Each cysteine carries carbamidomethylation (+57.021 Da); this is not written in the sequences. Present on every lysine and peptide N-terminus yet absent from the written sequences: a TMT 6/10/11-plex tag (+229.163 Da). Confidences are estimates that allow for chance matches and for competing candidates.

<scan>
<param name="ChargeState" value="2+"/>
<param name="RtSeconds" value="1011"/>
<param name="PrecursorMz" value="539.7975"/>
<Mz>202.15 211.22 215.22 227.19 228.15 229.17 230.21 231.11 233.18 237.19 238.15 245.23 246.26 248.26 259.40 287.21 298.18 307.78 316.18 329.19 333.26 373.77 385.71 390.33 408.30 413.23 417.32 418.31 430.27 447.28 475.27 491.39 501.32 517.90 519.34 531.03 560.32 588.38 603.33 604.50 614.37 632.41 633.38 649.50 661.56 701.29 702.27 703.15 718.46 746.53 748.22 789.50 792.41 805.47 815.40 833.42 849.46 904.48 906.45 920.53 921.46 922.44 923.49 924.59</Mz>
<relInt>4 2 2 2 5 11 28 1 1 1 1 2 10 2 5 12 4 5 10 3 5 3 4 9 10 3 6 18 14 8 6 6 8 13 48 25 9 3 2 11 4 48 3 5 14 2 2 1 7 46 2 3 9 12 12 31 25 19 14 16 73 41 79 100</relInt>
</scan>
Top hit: GMTLNSAR - 99%
Modifications: only the fixed ones | Molecular formula: C41[13C]4H80N13[15N]O14S | Precursor error: +0.1 ppm | Intensity explained: 45% | Bond coverage: 7 of 7 | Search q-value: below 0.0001 | Species: Mus musculus | Precursor neutral mass: 1077.580 Da
What each peak is: 228.15 (y2-H2O); 229.17 (y2-NH3); 246.26 (y2); 287.21 (b1); 316.18 (y3-NH3); 333.26 (y3); 390.33 (a2); 418.31 (b2); 430.27 (y4-NH3); 447.28 (y4); 491.39 (a3); 501.32 (b3-H2O); 519.34 (b3); 531.03 (parent-H2O²⁺); 560.32 (y5); 614.37 (b4-H2O); 632.41 (b4); 633.38 (b4 M+1); 661.56 (y6); 718.46 (a5); 746.53 (b5); 792.41 (y7); 805.47 (a6); 815.40 (b6-H2O); 833.42 (b6); 904.48 (b7)

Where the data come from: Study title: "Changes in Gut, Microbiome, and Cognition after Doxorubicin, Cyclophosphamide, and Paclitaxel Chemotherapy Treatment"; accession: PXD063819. The sample was taken from Mus musculus. Protease: trypsin. Measurements were performed with Orbitrap Eclipse as the instrument. MS2 resolution: low (0.5 m/z tolerance).